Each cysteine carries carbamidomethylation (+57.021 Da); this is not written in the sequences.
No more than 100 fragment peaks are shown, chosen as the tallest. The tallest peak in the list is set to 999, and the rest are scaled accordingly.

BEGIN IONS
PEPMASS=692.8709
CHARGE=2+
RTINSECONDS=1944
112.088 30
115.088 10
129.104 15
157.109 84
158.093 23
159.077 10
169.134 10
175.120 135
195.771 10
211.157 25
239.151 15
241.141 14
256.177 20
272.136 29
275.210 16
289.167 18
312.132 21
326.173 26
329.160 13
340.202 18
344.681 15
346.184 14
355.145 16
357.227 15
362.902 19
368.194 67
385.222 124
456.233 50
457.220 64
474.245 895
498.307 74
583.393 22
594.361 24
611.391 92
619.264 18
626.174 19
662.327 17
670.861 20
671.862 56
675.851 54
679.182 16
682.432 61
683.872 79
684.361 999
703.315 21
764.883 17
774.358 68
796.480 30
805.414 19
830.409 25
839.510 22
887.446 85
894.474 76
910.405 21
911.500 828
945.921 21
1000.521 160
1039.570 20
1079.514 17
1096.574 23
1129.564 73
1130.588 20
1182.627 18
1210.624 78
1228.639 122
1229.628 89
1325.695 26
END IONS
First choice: RVEILANDQGNR
Assignment confidence: uncertain, 50%
Other possibilities: RVEIIANDQGNR [uncertain, 50%]
Leucine and isoleucine cannot be told apart here.
Peak labels, assuming the first: {"112.088": "R-17 immonium", "157.109": "y1-18", "158.093": "y1-17", "175.120": "y1", "239.151": "b2-17", "256.177": "b2", "272.136": "y2-17", "289.167": "y2", "329.160": "y3-17", "346.184": "y3", "357.227": "a3", "368.194": "b3-17", "385.222": "b3", "456.233": "y4-18", "457.220": "y4-17", "474.245": "y4", "498.307": "b4", "583.393": "a5", "594.361": "b5-17", "611.391": "b5", "682.432": "b6", "683.872": "precursor-18^2+", "684.361": "precursor-17^2+", "703.315": "y6", "774.358": "y7", "796.480": "b7", "887.446": "y8", "894.474": "b8-17", "911.500": "b8", "1000.521": "y9", "1039.570": "b9", "1096.574": "b10", "1129.564": "y10", "1182.627": "a11", "1210.624": "b11", "1228.639": "y11"}

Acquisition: The biological material was derived from Homo sapiens. Precursor fragmentation: HCD.